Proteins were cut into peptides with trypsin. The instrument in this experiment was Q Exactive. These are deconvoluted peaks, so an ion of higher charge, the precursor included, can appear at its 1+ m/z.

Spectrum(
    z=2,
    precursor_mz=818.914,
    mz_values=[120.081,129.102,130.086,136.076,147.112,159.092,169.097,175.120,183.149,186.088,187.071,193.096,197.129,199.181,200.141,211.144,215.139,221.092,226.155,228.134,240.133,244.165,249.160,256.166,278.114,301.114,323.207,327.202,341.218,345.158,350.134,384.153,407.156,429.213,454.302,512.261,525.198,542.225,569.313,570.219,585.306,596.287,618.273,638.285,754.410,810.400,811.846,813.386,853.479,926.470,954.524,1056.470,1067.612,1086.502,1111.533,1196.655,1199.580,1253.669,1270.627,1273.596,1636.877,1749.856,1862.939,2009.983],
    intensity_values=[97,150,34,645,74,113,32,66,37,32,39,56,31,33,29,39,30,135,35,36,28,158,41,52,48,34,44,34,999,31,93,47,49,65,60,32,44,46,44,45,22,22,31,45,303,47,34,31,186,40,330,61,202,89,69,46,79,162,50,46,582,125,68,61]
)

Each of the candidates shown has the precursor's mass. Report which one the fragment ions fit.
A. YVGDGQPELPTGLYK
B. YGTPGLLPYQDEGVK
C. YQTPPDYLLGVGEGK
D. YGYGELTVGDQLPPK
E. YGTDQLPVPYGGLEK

Select D (YGYGELTVGDQLPPK).

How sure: confident
Annotation: y1 = 147.11, y2 = 244.17, y3 = 341.22, y4 = 454.30, y7 = 754.41, y8 = 853.48, y9 = 954.52, y10 = 1067.61, y11 = 1196.66, y12 = 1253.67, b2 = 221.09, b3 = 384.15, b5 = 570.22, y1-H2O = 129.10, y1-NH3 = 130.09, y2-H2O = 226.16, y3-H2O = 323.21, a2 = 193.10, a5 = 542.23, p-NH3^2+ = 810.40, int(LP-CO) = 183.15, int(GE) = 187.07, int(LT-H2O) = 197.13, int(LP) = 211.14, int(LT) = 215.14, int(GYG) = 278.11, int(GDQ) = 301.11, int(YGE) = 350.13, int(GYGE) = 407.16, imm Y = 136.08